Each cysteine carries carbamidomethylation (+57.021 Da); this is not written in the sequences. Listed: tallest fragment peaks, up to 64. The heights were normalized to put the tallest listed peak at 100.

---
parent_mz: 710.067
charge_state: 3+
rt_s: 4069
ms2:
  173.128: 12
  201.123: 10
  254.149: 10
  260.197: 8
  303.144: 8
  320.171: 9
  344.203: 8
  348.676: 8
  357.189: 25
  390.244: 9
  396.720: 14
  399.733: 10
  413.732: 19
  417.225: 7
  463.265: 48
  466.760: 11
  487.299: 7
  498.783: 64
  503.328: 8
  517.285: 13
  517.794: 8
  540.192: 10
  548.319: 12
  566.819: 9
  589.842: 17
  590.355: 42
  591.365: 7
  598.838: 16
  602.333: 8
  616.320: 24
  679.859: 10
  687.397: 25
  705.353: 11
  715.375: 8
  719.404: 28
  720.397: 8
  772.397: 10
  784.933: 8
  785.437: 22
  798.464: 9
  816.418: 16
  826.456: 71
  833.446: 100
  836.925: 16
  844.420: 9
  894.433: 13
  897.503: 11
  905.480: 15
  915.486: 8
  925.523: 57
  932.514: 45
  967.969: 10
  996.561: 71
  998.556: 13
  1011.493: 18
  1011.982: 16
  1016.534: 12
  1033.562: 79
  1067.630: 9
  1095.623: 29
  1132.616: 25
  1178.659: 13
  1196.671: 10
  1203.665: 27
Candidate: YRPQAPIVAVTVNESISRK
ID confidence: near certain, 99%
Elemental formula: C94H158N28O28; Share of listed intensity explained: 74%; Bonds covered: 14 of 18; From protein: Pyruvate kinase (BATR1942_12375, A0ABM5M011); Location: 392-410; Protein's organism: Bacillus atrophaeus; Stretches of unproven order: Y1-R2, Q4-A5, S17-K19
Labelled peaks:
390.244: y3 +SRK
503.328: y4 +I
590.355: y5 +S
719.404: y6 +E
833.446: y7 +N
932.514: y8 +V
466.760: y8^2+
1033.562: y9 +T
517.285: y9^2+
566.819: y10^2+ +V
1203.665: y11 +A
602.333: y11^2+
320.171: b2 +YR
417.225: b3 +P
616.320: b5 +QA
357.189: b6^2+ +P
826.456: b7 +I
413.732: b7^2+
925.523: b8 +V
463.265: b8^2+
996.561: b9 +A
498.783: b9^2+
1095.623: b10 +V
548.319: b10^2+
1196.671: b11 +T
598.838: b11^2+
816.418: y7-NH3
915.486: y8-NH3
1016.534: y9-NH3
303.144: b2-NH3
348.676: b6-NH3^2+
1178.659: b11-H2O
589.842: b11-H2O^2+
798.464: a7
1067.630: a10
173.128: int(VT-CO)
201.123: int(VT)

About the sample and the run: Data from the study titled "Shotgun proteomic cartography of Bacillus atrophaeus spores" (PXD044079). Taxon: Bacillus atrophaeus ATCC 9372. The sample: strain: ATCC 9372; material: spores; extract: SDS-PAGE single band, trypsin digest. Cleaved with trypsin. For these measurements the instrument was Q Exactive HF.